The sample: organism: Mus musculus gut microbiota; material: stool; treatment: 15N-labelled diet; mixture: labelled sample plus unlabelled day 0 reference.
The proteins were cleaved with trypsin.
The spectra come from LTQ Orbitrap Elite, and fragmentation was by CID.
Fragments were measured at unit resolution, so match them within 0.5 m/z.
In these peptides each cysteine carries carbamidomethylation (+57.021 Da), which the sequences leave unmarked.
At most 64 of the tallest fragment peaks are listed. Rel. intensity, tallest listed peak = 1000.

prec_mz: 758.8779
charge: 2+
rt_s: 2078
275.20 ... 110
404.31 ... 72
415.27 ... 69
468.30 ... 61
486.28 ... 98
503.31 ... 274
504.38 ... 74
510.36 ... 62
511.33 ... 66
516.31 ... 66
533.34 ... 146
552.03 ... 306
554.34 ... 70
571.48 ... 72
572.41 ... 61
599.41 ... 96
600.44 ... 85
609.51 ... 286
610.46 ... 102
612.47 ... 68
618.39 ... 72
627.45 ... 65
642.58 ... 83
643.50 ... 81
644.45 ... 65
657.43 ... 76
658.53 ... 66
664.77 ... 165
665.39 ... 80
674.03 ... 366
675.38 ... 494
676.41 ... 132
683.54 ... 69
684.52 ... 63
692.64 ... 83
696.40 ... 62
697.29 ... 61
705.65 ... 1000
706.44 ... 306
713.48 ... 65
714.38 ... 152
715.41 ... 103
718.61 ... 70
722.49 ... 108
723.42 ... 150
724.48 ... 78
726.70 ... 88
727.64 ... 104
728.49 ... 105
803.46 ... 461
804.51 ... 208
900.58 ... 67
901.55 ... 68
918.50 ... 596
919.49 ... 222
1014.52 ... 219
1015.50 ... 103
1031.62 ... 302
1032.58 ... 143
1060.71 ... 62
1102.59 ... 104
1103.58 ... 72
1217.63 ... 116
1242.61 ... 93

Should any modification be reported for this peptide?
The answer is no.

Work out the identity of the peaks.
y(3)+ +GAK 275.20, y(4)+ +E 404.31, y(5)+ +V 503.31, y(6)+ +D 618.39, y(7)+ +G 675.38, y(8)+ +K 803.46, y(9)+ +D 918.50, y(10)+ +L 1031.62, y(10)++ 516.31, y(11)+ +A 1102.59, y(11)++ 552.03, y(12)+ +D 1217.63, y(12)++ 609.51, y(13)++ +E 674.03, b(4)+ 415.27, b(5)+ +A 486.28, b(6)+ +L 599.41, b(7)+ +D 714.38, b(10)+ +KGD 1014.52, b(12)+ +VE 1242.61, y(7)-H2O+ 657.43, y(9)-H2O+ 900.58, y(9)-NH3+ 901.55, b(5)-H2O+ 468.30, b(7)-H2O+ 696.40, a(6)+ 571.48, y(5)+ isotope 504.38, y(7)+ isotope 676.41, y(8)+ isotope 804.51, y(9)+ isotope 919.49, b(10)+ isotope 1015.50, y(10)+ isotope 1032.58, y(11)+ isotope 1103.58

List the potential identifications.
* GIEDALDKGDVEGAK 99%